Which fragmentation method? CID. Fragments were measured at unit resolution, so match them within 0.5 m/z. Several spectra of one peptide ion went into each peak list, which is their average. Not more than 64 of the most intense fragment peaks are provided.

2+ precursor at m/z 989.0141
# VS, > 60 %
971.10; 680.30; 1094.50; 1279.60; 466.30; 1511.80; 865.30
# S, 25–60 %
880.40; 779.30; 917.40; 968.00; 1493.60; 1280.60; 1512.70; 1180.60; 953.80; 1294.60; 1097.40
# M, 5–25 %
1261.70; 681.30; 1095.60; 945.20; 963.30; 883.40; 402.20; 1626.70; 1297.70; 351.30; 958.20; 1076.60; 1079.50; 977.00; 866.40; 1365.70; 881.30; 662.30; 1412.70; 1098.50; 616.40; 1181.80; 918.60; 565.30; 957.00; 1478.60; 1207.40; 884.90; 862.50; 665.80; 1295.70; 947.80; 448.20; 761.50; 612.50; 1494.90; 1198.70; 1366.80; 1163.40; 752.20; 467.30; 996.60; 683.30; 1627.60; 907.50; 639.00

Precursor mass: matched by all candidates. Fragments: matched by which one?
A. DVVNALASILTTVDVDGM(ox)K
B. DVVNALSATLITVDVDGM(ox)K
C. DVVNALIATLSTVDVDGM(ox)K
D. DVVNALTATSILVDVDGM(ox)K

A fits best.

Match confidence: 99%
Assigned peaks: [(466.30, "y4"), (565.30, "y5 +V"), (680.30, "y6 +D"), (779.30, "y7 +V"), (880.40, "y8 +T"), (1094.50, "y10 +LT"), (1294.60, "y12 +SI"), (1365.70, "y13 +A"), (1478.60, "y14 +L"), (683.30, "b7"), (883.40, "b9 +SI"), (996.60, "b10 +L"), (1198.70, "b12 +TT"), (1297.70, "b13 +V"), (1412.70, "b14 +D"), (1511.80, "b15 +V"), (1626.70, "b16 +D"), (448.20, "y4-H2O"), (662.30, "y6-H2O"), (639.00, "y12-H2O++"), (1079.50, "b11-H2O"), (1180.60, "b12-H2O"), (1279.60, "b13-H2O"), (467.30, "y4 isotope"), (681.30, "y6 isotope"), (881.30, "y8 isotope"), (1095.60, "y10 isotope"), (1280.60, "b13-H2O isotope"), (1295.70, "y12 isotope"), (1366.80, "y13 isotope"), (1512.70, "b15 isotope"), (1627.60, "b16 isotope")]